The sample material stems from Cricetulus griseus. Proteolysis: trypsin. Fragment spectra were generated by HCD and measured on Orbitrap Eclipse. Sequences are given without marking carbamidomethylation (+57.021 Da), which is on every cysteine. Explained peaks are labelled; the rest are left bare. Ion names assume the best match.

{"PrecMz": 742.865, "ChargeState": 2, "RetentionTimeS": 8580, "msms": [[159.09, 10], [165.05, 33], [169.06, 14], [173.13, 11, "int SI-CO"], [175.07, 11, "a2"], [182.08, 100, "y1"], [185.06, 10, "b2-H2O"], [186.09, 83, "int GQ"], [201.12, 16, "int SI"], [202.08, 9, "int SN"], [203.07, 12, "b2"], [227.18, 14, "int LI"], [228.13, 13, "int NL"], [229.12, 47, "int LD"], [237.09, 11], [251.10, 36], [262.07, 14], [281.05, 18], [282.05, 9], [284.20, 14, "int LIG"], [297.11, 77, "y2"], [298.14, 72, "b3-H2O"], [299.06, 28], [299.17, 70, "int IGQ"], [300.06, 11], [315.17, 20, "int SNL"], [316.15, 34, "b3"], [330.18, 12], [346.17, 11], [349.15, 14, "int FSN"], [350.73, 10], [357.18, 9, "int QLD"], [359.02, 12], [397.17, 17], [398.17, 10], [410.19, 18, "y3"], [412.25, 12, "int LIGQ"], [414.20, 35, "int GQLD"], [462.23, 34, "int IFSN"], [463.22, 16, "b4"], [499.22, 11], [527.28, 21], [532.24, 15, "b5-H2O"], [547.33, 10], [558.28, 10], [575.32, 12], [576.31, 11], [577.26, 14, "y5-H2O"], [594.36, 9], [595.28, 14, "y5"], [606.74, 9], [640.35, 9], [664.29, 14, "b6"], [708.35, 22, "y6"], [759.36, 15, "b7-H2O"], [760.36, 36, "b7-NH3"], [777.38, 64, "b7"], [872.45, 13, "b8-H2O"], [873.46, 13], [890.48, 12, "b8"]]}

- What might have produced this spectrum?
  DSIFSNLIGQLDY (confidence 0.99)

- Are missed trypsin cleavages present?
  None were missed.